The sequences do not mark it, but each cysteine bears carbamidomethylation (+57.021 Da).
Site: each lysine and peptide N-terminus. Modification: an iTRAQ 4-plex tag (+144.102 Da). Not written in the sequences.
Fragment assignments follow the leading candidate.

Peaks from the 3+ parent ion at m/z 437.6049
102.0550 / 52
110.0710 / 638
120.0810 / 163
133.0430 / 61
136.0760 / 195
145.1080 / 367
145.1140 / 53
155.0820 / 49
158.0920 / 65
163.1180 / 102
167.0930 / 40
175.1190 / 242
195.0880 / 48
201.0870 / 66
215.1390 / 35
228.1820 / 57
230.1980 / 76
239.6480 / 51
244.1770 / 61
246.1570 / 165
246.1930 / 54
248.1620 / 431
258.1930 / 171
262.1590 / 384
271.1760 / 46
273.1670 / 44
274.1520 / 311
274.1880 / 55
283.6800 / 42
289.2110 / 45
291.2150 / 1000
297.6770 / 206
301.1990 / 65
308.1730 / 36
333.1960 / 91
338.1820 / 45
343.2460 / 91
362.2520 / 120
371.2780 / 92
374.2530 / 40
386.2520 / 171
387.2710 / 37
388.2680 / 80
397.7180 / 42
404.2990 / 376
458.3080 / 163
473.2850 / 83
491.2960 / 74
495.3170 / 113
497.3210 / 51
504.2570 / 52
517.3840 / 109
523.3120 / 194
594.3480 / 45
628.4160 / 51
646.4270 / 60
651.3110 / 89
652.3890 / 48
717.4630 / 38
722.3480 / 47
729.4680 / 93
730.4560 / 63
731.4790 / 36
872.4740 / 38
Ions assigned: 291.2150 y1, 404.2990 y2, 517.3840 y3, 646.4270 y4, 717.4630 y5, 258.1930 b1, 386.2520 b2, 523.3120 b3, 262.1590 b3++, 594.3480 b4, 297.6770 b4++, 333.1960 b5++, 397.7180 b6++, 274.1880 y1-NH3, 387.2710 y2-NH3, 628.4160 y4-H2O, 230.1980 a1, 495.3170 a3, 201.0870 int(AE), 102.0550 immonium E, 110.0710 immonium H, 145.1080 intact tag
First choice: LQHAAELIK
ID confidence: high
Modified residues: only the fixed ones | Elemental formula: C54[13C]6H103N15[15N]2O15 | Mass error: -2.5 ppm | Backbone bonds with an ion: 8 of 8 | Protein: Programmed cell death 6-interacting protein (Pdcd6ip, Q9WU78) | Protein's organism: Mus musculus | Observed mass: 1309.793 Da | Order taken from the database: none

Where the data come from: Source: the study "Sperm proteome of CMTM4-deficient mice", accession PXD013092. Sample organism: Mus musculus. Conditions of this sample: material: sperm; itraq mix: Cmtm4 knockout and wild type. Protein cleavage by trypsin. Source instrument: Q Exactive.